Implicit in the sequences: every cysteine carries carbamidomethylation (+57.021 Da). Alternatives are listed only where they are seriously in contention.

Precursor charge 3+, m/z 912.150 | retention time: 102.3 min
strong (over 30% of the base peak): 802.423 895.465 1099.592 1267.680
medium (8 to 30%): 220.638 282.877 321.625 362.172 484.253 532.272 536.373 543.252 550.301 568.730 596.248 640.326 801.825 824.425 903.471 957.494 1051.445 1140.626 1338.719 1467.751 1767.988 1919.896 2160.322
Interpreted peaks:
* 802.423 = y7
* 903.471 = y8
* 1099.592 = y10
* 550.301 = y10 2+
* 1267.680 = y12
* 1338.719 = y13
* 543.252 = b5
* 824.425 = b8
* 895.465 = b9
* 1467.751 = b15
* 640.326 = b13-H2O 2+
Top hit: PSRSDPALAPAFSVAPAPVTPSAQIMR (good, 90%)
Chemical formula: C121H196N34O36S; Bond coverage: 8 of 26; Protein match: Plakophilin 1 (PKP1, A0A671YI06); Measured neutral mass: 2733.428 Da

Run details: This one is from Sparus aurata. Protease for the digest: trypsin. MS used: Q Exactive.